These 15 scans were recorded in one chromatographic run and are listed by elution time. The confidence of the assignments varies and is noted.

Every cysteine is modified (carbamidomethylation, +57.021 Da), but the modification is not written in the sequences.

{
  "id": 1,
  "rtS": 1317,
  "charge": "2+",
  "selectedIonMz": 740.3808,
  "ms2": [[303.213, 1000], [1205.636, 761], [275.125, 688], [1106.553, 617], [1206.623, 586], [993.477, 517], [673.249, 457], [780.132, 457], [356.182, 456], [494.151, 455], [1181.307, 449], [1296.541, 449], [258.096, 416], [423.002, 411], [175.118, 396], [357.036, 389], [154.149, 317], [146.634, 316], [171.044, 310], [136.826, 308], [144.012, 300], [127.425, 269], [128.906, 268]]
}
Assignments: 303.213 (y2), 1205.636 (y10), 275.125 (b2), 993.477 (y8), 356.182 (b3-H2O), 175.118 (y1)
Likeliest peptide: HHVLHDQNVD[-18.0106]KR 0.20 / HHVLHD[-18.0106]QNVDKR 0.20
Same sequence; the site is what is uncertain.

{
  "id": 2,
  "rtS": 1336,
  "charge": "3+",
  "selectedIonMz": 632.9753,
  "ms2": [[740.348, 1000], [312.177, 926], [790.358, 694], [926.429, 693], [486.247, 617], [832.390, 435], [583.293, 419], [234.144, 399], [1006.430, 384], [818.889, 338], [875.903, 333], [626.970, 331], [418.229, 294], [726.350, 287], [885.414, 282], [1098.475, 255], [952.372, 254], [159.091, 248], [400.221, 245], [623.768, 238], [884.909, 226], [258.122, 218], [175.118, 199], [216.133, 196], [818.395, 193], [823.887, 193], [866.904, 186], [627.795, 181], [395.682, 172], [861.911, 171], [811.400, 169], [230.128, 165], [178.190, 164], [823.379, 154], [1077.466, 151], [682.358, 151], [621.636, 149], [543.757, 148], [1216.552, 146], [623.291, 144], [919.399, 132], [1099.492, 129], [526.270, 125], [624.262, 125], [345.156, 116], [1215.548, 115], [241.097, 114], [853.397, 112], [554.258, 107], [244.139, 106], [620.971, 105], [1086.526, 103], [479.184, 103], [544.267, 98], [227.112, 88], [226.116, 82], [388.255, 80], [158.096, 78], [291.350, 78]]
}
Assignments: 740.348 (b14++), 790.358 (y15-NH3++), 926.429 (b9), 486.247 (y9++), 832.390 (b16++), 583.293 (b6), 234.144 (y2), 818.889 (y16-H2O++ isotope), 875.903 (b17++), 626.970 (parent-H2O+++), 418.229 (y4), 1098.475 (b11), 400.221 (y7++), 216.133 (y2-H2O), 818.395 (y16-H2O++), 823.887 (b16-H2O++ isotope), 866.904 (b17-H2O++), 627.795 (b12++), 811.400 (b8), 823.379 (b16-H2O++), 682.358 (b7), 543.757 (y10++), 1216.552 (y11 isotope), 526.270 (b5), 1215.548 (y11), 244.139 (b2), 227.112 (b2-NH3), 226.116 (int(PQ))
Likeliest peptide: SRGPQGVEDGDRPQPSSK 0.99
Formula: C76H125N27O30
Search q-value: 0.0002
Order not fixed by the main ion series: S1-R2, G3-Q5, G10-D11, P13-Q14, P15-S16

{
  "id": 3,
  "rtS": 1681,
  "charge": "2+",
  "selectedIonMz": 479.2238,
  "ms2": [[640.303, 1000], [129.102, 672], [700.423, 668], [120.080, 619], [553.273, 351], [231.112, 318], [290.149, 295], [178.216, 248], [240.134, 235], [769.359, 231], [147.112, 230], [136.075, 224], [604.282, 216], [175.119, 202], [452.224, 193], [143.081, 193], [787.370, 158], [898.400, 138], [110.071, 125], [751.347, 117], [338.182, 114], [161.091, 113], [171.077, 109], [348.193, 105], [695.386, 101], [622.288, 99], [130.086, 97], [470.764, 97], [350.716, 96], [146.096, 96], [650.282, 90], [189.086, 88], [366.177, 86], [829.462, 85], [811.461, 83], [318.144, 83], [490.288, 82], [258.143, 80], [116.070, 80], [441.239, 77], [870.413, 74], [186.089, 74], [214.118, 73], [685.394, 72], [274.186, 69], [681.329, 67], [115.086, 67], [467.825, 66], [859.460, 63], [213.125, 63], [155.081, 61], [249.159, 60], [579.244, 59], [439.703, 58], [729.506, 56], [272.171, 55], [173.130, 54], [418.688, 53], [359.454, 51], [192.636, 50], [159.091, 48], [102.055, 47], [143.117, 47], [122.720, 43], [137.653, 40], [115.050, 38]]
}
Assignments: 640.303 (y5), 120.080 (imm F), 553.273 (y4), 231.112 (int(T[-18.0106]F)), 290.149 (a3), 769.359 (y6-H2O), 136.075 (imm Y), 175.119 (y1), 452.224 (y3), 143.081 (a2), 787.370 (y6), 338.182 (y2), 161.091 (int(ST-CO)), 171.077 (b2), 622.288 (y5-H2O), 189.086 (int(ST)), 318.144 (b3), 870.413 (y7)
Likeliest peptide: ST[-18.0106]FSTNYR 0.45 / STFS[-18.0106]TNYR 0.30 / S[-18.0106]TFSTNYR 0.10
Same sequence; the site is what is uncertain.

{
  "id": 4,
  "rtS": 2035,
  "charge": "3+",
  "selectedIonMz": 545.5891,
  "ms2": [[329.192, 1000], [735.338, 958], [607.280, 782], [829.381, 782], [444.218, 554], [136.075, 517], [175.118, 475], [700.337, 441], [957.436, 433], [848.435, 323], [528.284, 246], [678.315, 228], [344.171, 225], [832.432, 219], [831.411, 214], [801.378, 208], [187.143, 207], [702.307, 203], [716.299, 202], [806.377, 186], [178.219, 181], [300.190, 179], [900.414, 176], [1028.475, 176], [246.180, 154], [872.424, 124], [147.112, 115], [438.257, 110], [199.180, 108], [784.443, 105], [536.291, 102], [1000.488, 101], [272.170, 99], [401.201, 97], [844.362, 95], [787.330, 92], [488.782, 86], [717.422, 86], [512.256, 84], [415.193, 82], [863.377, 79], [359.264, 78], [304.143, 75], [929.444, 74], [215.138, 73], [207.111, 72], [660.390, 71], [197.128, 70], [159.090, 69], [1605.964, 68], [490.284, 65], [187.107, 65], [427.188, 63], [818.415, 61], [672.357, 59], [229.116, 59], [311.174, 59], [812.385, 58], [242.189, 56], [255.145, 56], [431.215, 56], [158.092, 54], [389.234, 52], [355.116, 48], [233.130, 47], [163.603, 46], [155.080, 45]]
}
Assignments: 329.192 (y3), 735.338 (y7), 607.280 (y5), 829.381 (b7), 444.218 (y4), 136.075 (imm Y), 175.118 (y1), 700.337 (b6), 957.436 (b9), 678.315 (y6), 806.377 (y8), 900.414 (b8), 1028.475 (b10), 872.424 (a8), 272.170 (y2), 415.193 (b7++), 304.143 (y5++), 929.444 (a9), 427.188 (y4-NH3), 255.145 (y2-NH3), 158.092 (y1-NH3), 155.080 (int(GP))
Likeliest peptide: IFRD[-18.0106]GEEAGAYDGPR 0.70 / IFRDGE[-18.0106]EAGAYDGPR 0.10
Same sequence; the site is what is uncertain.

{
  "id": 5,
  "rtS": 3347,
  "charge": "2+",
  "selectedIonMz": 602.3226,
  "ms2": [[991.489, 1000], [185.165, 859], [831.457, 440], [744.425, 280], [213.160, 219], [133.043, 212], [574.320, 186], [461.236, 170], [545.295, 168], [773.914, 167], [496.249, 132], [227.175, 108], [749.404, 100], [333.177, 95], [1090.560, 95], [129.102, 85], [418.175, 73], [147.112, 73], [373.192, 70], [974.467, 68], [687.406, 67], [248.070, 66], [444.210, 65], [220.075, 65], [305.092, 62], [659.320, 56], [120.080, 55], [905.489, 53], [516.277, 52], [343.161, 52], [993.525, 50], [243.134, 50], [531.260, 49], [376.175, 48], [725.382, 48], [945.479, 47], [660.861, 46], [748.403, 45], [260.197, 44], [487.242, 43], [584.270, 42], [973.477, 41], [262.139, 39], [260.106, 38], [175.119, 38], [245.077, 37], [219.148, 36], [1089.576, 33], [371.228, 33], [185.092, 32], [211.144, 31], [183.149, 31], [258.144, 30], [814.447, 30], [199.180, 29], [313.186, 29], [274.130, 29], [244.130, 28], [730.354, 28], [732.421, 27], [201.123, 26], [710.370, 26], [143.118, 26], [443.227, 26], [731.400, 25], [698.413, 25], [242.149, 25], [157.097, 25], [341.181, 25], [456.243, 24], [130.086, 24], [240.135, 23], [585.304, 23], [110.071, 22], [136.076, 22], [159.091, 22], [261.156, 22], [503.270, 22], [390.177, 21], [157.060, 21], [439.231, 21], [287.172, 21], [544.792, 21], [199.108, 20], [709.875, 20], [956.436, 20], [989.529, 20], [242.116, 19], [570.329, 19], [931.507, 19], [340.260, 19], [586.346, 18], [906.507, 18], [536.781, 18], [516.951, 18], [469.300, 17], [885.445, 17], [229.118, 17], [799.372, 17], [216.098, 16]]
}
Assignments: 991.489 (y9), 185.165 (a2), 831.457 (y8), 744.425 (y7), 213.160 (b2), 133.043 (imm C(cam)), 574.320 (y5), 461.236 (y4), 496.249 (y9++), 227.175 (int(LL)), 333.177 (y3), 1090.560 (y10), 129.102 (y1-H2O), 418.175 (int(CSGL)), 147.112 (y1), 373.192 (b3), 974.467 (y9-NH3), 687.406 (y6), 248.070 (int(CS)), 444.210 (y4-NH3), 220.075 (int(CS-CO)), 305.092 (int(CSG)), 487.242 (y9-H2O++), 973.477 (y9-H2O), 262.139 (y2), 260.106 (int(VC)), 371.228 (int(SGLL)), 258.144 (int(SGL)), 199.180 (int(LL-CO)), 313.186 (int(LQA)), 244.130 (y2-H2O), 443.227 (y4-H2O), 242.149 (int(LQ)), 130.086 (y1-NH3), 240.135 (int(SGL-H2O)), 536.781 (y10-H2O++)
Likeliest peptide: LVCSGLLQAS[+27.9949]K 0.90
Formula: C51H90N14O17S
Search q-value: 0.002
Order not fixed by the main ion series: none

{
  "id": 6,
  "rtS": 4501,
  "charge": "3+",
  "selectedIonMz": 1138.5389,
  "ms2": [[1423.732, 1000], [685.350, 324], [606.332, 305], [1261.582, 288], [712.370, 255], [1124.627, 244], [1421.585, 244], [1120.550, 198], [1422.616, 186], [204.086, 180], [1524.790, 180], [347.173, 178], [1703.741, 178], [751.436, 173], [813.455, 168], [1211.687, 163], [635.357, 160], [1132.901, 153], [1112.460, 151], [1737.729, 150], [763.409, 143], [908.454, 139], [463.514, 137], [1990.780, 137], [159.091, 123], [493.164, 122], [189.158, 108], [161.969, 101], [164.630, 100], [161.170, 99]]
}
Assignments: 1423.732 (y14), 685.350 (y7), 606.332 (y12++), 1261.582 (b11), 712.370 (y14++), 1124.627 (y11), 1524.790 (y15), 347.173 (b3), 1703.741 (b15), 813.455 (y8), 159.091 (imm W)
Likeliest peptide: AFQYVETHGEVCPANWTPDSPTIKPS[+27.9949]PAASK 0.20 / AFQYVETHGEVCPANWTPDSPTIKPSPAAS[+27.9949]K 0.20
Same sequence; the site is what is uncertain.

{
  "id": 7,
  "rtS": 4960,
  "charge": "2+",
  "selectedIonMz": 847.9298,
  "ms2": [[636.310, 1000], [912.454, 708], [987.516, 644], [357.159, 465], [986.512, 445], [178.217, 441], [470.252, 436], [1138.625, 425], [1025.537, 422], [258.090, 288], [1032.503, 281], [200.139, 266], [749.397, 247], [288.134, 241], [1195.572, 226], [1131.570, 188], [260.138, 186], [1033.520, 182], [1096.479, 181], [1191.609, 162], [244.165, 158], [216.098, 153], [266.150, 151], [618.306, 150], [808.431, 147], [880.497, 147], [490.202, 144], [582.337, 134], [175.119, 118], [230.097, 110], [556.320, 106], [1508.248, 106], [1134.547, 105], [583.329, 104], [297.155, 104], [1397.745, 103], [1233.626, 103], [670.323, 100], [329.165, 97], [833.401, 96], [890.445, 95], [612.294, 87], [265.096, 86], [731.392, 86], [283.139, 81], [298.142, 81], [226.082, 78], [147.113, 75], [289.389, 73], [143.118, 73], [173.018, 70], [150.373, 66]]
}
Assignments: 636.310 (y6), 912.454 (y8), 357.159 (int(PCV)), 1138.625 (y10), 1025.537 (y9), 749.397 (y7), 618.306 (y6-H2O), 490.202 (int(PD[-18.0106]GHT)), 583.329 (int(PCVLI)), 1397.745 (y12), 670.323 (b6), 731.392 (y7-H2O), 298.142 (b3), 147.113 (y1)
Likeliest peptide: EAPCVLIYIPD[-18.0106]GHTK 0.60 / EAPCVLIYIPDGHT[-18.0106]K 0.25
Same sequence; the site is what is uncertain.

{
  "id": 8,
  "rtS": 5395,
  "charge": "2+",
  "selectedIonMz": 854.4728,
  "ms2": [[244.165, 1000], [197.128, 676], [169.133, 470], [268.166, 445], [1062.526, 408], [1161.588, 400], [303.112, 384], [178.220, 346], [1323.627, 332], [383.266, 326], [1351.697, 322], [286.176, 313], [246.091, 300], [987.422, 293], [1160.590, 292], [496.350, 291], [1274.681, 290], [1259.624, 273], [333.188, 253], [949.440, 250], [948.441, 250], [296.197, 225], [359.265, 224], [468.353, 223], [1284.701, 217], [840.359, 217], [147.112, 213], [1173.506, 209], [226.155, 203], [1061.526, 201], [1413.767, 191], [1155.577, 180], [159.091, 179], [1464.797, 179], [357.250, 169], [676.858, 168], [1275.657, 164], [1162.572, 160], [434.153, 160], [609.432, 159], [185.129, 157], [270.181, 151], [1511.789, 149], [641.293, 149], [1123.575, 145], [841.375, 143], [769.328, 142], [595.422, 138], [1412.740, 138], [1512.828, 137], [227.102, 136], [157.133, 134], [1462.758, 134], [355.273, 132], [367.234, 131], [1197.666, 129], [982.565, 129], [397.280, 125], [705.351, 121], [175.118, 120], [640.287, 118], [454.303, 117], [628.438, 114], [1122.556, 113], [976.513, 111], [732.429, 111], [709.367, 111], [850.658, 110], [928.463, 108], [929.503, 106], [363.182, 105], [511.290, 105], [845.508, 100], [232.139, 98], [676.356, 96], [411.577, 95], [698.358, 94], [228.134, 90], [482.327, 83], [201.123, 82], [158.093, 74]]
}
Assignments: 244.165 (y2), 197.128 (b2), 169.133 (a2), 1351.697 (b12), 296.197 (b3), 1284.701 (y11), 147.112 (y1), 226.155 (y2-H2O), 1464.797 (b13), 357.250 (y3), 1123.575 (b10), 1412.740 (y12), 1197.666 (y10), 982.565 (y8), 976.513 (b9), 732.429 (y6), 511.290 (b5), 845.508 (y7), 676.356 (b12++), 698.358 (y12-NH3++)
Likeliest peptide: PVVQSSQHLFLDLPK 0.99
Formula: C79H126N20O22
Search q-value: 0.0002
Order not fixed by the main ion series: P1-V2, S6-Q7, L11-D12

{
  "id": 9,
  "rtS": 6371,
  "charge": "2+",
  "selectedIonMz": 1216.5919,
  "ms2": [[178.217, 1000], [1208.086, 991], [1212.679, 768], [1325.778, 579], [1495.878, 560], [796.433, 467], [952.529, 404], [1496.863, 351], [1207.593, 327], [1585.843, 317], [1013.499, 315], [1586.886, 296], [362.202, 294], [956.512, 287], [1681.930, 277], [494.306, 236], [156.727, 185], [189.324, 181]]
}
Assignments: 1208.086 (parent-NH3++), 1212.679 (y10), 1325.778 (y11), 1495.878 (y13), 796.433 (y7), 952.529 (y8), 1207.593 (parent-H2O++), 362.202 (y3), 1681.930 (y15)
Likeliest peptide: NEYDDNGEGIILFRPSHLTNK 0.90
Formula: C106H162N30O36
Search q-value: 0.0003
Order not fixed by the main ion series: N1-N6, G7-E8, G9-I10, L12-F13, P15-L18, T19-K21

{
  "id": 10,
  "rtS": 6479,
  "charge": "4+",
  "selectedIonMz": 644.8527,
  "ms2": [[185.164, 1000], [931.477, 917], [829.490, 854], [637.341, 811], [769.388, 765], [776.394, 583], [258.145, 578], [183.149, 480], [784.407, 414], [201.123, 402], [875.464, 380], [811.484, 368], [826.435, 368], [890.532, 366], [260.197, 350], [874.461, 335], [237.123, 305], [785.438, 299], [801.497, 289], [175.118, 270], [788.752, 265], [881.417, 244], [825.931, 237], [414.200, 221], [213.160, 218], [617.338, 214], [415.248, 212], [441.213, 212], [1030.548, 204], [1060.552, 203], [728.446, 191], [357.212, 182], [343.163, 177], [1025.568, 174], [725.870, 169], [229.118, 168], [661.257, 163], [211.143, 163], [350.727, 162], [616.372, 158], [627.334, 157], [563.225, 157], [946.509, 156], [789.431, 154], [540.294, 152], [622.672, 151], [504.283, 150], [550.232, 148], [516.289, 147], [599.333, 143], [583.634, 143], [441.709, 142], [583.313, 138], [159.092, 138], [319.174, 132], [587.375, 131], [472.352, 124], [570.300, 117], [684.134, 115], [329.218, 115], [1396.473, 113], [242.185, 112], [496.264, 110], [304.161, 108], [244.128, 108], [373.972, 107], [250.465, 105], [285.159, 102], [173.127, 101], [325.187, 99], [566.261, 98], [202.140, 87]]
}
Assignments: 185.164 (a2), 829.490 (b7), 769.388 (y14++), 811.484 (b7-H2O), 826.435 (y15++ isotope), 890.532 (y8), 260.197 (y2), 874.461 (y16++), 801.497 (a7), 788.752 (y21+++), 825.931 (y15++), 213.160 (b2), 415.248 (b7++), 728.446 (b6), 725.870 (y13++), 516.289 (int(VRPY)), 583.313 (y16+++), 587.375 (y5), 472.352 (y4), 242.185 (y2-H2O)
Likeliest peptide: LVVRPYTPISSDDDKGFVDLVIK 0.90
Formula: C118H190N28O36
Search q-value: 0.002
Order not fixed by the main ion series: L1-V2, V3-Y6, S11-K15, G16-V18, L20-V21, I22-K23

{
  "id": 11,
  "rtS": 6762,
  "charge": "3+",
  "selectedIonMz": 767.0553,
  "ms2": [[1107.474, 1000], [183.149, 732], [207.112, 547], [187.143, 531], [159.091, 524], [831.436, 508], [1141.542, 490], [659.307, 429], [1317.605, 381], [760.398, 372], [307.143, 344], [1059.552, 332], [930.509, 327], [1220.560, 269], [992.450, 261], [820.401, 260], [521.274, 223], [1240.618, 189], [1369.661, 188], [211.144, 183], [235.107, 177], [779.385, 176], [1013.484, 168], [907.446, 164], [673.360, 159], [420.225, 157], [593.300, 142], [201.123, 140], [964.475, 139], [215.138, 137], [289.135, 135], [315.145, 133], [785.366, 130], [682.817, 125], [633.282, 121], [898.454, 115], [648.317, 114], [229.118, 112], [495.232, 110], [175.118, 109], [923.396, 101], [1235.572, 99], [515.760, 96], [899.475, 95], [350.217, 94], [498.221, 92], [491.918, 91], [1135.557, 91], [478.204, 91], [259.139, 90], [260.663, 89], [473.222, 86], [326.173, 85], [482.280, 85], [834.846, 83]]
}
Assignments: 207.112 (a2), 187.143 (int(LT-CO)), 159.091 (imm W), 831.436 (y8), 1141.542 (b9), 760.398 (y7), 307.143 (y2), 1059.552 (y10), 930.509 (y9), 521.274 (y4), 1240.618 (b10), 1369.661 (b11), 235.107 (b2), 1013.484 (b8), 673.360 (y6-H2O), 420.225 (y3), 201.123 (int(LD-CO)), 215.138 (int(LT)), 289.135 (y2-H2O), 315.145 (int(WQ)), 785.366 (b6), 898.454 (b7), 648.317 (b5), 229.118 (int(LD)), 350.217 (int(VHL))
Likeliest peptide: AYWQVHLDQVEVAS[-18.0106]GLTLCK 0.50 / AYWQVHLDQVEVASGLT[-18.0106]LCK 0.20
Same sequence; the site is what is uncertain.

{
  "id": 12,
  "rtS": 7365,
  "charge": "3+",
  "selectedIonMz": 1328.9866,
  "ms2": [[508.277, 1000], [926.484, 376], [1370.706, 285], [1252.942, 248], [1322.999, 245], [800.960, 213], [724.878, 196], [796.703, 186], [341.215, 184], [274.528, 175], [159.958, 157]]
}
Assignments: 508.277 (y4), 926.484 (b9), 1370.706 (y11), 1322.999 (parent-NH3+++), 341.215 (b3)
Likeliest peptide: VLQN[+0.9840]GGDKLETMPLYLEDDIRPDIKDDIYDPTYK via the M+1 peak 0.50 / VLQNGGDKLETMPLYLEDDIRPDIKDDIYDPTYK via the M+2 peak 0.10
The extra dalton could be deamidation or an isotope peak.

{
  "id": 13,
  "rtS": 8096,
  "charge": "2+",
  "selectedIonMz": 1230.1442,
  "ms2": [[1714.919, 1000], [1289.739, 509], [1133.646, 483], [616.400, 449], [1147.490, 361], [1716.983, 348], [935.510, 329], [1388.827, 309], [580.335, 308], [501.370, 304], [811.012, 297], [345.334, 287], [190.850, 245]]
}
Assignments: 1714.919 (y16), 1289.739 (y12), 1133.646 (y10), 616.400 (y5), 935.510 (y8), 1388.827 (y13), 501.370 (y4)
Likeliest peptide: GMSLNLEPDNVGVVVFGN[+0.9840]DKLIK 0.90
Formula: C109H179N27O35S
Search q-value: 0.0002
Order not fixed by the main ion series: G1-E7, P8-N10, G12-V13, F16-N18, K20-K23

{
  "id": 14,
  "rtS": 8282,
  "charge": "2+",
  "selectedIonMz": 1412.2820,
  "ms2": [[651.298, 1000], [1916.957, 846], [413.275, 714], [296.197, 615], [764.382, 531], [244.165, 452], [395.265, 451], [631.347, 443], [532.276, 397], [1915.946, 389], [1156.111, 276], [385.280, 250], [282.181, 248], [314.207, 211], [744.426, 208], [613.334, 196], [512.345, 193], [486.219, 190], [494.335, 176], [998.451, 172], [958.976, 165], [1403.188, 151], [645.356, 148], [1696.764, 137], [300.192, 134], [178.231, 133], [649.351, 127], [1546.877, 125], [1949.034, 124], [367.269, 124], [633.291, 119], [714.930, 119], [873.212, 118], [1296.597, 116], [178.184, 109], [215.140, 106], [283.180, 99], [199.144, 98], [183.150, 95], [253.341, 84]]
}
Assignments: 1916.957 (y17 isotope), 413.275 (b4), 296.197 (b3-H2O), 244.165 (y2), 395.265 (b4-H2O), 1915.946 (y17), 385.280 (a4), 282.181 (int(PLA)), 314.207 (b3), 512.345 (b5), 494.335 (b5-H2O), 300.192 (int(TVV)), 215.140 (b2)
Likeliest peptide: LTVVVPLAIPHMTSENTVLQGYTIPK via the M+2 peak 0.50 / LTVVVPLAIPHMTSEN[+0.9840]TVLQGYTIPK via the M+1 peak 0.05
The extra dalton could be deamidation or an isotope peak.

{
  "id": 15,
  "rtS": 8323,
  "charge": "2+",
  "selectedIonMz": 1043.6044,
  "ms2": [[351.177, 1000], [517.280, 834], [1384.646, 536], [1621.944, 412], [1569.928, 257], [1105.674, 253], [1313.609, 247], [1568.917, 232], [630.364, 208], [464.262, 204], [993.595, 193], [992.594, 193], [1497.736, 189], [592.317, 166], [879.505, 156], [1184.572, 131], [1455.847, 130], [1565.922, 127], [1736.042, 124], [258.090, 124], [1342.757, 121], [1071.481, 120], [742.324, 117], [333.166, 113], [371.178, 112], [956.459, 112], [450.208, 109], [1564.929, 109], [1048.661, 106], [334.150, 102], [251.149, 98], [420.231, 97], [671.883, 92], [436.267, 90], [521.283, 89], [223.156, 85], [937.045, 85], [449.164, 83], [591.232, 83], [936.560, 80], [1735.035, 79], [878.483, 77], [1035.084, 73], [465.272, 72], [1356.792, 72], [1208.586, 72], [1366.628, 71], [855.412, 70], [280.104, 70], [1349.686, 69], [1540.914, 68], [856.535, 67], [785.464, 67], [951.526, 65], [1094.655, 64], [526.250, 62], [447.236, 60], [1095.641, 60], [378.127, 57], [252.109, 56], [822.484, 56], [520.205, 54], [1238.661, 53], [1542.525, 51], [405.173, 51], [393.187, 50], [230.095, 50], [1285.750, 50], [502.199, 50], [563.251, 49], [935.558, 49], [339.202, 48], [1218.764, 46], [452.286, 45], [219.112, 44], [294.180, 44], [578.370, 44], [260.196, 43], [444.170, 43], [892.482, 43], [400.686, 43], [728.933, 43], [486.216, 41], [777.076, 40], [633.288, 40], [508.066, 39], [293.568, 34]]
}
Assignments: 351.177 (b3), 517.280 (y4), 1621.944 (y14), 1569.928 (b14 isotope), 1568.917 (b14), 630.364 (y5), 464.262 (b4), 993.595 (y8), 1455.847 (b13), 1565.922 (y13 isotope), 1736.042 (y15 isotope), 258.090 (int(PC)), 1342.757 (b12), 333.166 (b3-H2O), 371.178 (int(LPC)), 1564.929 (y13), 334.150 (b3-NH3), 251.149 (int(HI)), 420.231 (y3), 671.883 (b12++), 436.267 (a4), 521.283 (b5), 223.156 (int(HI-CO)), 936.560 (y16++), 1735.035 (y15), 878.483 (b8), 856.535 (y7), 1094.655 (y9), 447.236 (b4-NH3), 252.109 (int(NH)), 230.095 (int(PC-CO)), 260.196 (y2)
Likeliest peptide: VNHIGPFLLTHLLLPCLK via the M+1 peak 0.99
Formula: C99H161N25O22S
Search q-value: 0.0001
Order not fixed by the main ion series: V1-N2, P6-L8, L17-K18

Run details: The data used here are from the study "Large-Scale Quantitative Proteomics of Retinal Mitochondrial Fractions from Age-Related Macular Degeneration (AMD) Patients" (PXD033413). Species: Homo sapiens. Label-free quantitative proteomics of organelle (mitochondria)-enriched fractions of retinal pigment epithelium from human donor eyes, comparing donors without AMD (Minnesota Grading System stage 1) with donors with early AMD (stage 2). The aim is to find dysregulation of the RPE mitochondrial proteome during the transition from healthy aging to early AMD. The sample: material: retinal pigment epithelium, organelle-enriched fraction; clinical group: early AMD (Minnesota Grading System stage 2). Cleaved with trypsin. Instrument of acquisition: Orbitrap Fusion Lumos.